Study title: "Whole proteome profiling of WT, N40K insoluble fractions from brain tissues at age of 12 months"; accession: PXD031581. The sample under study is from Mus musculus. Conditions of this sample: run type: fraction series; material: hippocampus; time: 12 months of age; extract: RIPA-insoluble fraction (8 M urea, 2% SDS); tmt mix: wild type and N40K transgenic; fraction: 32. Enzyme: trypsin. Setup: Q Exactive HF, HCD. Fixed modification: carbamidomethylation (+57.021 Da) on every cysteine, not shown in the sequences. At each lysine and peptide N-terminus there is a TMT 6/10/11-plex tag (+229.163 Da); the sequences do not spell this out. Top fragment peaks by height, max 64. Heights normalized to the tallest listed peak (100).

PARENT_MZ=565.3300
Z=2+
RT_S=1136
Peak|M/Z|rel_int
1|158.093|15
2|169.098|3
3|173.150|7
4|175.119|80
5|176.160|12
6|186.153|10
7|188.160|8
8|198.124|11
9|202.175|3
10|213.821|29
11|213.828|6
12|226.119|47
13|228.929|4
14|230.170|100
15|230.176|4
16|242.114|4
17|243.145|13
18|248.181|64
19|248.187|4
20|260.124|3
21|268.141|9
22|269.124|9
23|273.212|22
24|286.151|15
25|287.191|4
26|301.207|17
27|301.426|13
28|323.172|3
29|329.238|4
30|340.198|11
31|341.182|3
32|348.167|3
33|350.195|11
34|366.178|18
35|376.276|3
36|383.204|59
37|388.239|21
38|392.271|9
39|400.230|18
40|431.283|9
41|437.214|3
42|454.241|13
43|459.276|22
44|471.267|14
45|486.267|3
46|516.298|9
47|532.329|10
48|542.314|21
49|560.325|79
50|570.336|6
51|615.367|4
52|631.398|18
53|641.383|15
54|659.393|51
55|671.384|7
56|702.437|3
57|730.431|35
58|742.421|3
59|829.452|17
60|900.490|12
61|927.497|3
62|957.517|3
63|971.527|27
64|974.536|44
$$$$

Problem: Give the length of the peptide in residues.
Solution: Residues: 9.

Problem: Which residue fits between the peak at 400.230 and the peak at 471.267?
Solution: The two peaks differ by 71.037; this matches alanine (A), residue mass 71.037.

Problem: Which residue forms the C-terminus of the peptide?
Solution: Arginine, symbol R.

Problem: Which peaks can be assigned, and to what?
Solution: 175.119 = y(1)+ +R; 400.230 = y(3)+ +PQ; 471.267 = y(4)+ +A; 570.336 = y(5)+ +V; 671.384 = y(6)+ +T; 742.421 = y(7)+ +A; 829.452 = y(8)+ +S; 301.207 = b(1)+ +A; 388.239 = b(2)+ +S; 459.276 = b(3)+ +A; 560.325 = b(4)+ +T; 659.393 = b(5)+ +V; 730.431 = b(6)+ +A; 158.093 = y(1)-NH3+; 286.151 = y(2)-NH3+; 383.204 = y(3)-NH3+; 454.241 = y(4)-NH3+; 542.314 = b(4)-H2O+; 641.383 = b(5)-H2O+; 273.212 = a(1)+; 431.283 = a(3)+; 532.329 = a(4)+; 631.398 = a(5)+; 702.437 = a(6)+; 169.098 = AP internal; 198.124 = PQ-CO internal; 226.119 = PQ internal; 242.114 = SAT-H2O internal; 260.124 = SAT internal; 230.170 = tag ion

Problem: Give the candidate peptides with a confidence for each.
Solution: ASATVAPQR
Probability: 0.99
Other contenders: -

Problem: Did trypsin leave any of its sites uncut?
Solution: Missed sites: 0.